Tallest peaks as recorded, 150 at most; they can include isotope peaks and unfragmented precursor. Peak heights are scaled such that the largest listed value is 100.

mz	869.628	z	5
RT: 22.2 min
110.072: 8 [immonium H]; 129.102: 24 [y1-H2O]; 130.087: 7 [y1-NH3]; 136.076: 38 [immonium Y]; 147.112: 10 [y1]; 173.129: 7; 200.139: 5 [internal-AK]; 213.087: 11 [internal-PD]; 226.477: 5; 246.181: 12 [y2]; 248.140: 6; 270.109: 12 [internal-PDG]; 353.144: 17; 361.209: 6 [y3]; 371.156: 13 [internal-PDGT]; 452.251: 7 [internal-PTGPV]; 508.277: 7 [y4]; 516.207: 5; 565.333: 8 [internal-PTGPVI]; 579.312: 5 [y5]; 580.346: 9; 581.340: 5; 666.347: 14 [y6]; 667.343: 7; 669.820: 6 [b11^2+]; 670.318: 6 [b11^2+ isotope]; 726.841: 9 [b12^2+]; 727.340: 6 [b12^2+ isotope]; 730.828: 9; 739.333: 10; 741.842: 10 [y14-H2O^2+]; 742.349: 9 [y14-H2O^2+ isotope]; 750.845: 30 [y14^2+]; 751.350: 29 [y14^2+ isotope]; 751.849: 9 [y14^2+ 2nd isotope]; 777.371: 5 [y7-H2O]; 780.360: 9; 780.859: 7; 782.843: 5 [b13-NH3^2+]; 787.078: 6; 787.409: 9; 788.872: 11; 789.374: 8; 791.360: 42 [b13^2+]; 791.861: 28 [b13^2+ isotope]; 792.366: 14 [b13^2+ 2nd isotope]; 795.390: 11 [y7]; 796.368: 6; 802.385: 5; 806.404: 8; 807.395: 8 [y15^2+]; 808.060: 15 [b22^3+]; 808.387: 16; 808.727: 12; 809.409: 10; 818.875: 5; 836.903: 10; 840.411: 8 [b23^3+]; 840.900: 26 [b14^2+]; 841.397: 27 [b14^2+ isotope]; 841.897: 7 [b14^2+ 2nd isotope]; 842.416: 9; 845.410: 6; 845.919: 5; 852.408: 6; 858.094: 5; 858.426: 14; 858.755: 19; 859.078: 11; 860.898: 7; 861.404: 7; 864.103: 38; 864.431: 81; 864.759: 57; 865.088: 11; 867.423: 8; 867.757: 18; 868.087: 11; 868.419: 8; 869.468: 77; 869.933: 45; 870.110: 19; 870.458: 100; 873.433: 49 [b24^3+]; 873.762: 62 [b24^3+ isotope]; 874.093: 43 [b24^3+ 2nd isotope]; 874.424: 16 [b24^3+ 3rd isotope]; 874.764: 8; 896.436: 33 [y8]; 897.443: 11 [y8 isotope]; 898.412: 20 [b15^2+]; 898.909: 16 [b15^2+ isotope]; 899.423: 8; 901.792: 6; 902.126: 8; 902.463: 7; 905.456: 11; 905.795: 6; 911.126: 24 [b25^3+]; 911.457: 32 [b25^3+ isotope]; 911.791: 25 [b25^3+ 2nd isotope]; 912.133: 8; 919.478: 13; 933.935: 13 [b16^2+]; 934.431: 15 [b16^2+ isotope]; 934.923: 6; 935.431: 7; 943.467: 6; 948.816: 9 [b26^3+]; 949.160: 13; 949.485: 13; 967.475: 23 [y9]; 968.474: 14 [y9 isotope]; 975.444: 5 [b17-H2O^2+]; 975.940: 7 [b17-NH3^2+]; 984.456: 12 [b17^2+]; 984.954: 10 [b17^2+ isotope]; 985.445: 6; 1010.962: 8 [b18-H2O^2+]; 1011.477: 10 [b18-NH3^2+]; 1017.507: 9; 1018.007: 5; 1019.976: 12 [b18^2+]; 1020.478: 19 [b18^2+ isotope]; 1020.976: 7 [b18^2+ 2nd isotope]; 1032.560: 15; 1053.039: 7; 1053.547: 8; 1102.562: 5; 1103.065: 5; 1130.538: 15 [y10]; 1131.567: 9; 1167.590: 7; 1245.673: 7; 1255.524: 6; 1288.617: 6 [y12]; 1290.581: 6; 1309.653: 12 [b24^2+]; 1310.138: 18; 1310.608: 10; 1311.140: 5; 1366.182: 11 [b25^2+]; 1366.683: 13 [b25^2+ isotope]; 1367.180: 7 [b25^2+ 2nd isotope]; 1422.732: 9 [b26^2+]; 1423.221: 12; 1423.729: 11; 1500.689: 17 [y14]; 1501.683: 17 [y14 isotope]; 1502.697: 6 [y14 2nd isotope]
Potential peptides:
  KLTQNQEHTEENEVDATAKPTGPVILPDGTYATESAFDVK (confidence 99%)
Theoretical neutral mass: 4343.1081 Da
Cleavages seen: 24 of 39
Protein match: Coatomer subunit beta (SEC26, P41810)
Protein positions: 496-535
Species: Saccharomyces cerevisiae
Stretches of unproven order: K1-E11, K19-G22, P27-D28, G29-T30

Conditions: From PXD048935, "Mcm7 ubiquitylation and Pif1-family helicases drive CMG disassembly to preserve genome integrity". The material is from Saccharomyces cerevisiae. The study asks which proteins partner with the F-box protein Dia2 of the SCF-Dia2 ubiquitin ligase in budding yeast, and which partners depend on the Dia2 TPR domain. Protein A-tagged Dia2 or Dia2∆TPR was immunoprecipitated from S-phase cell extracts. Controls were TAP tag alone and TAP-tagged Sld5 of the CMG helicase. IgG bead immunoprecipitation from S-phase yeast extracts; SDS-PAGE on 4-12% Bis-Tris gels; each lane cut into 40 slices, trypsin digested (GeLC40); LC-MS/MS on Orbitrap Exploris 480; Scaffold analysis. Recorded for this sample: strain: W303 background; material: cell extract immunoprecipitate; time: mid S-phase; extract: IgG immunoprecipitation, gel lane cut into 40 slices. The digesting enzyme was trypsin. The peptides were measured on Orbitrap Exploris 480.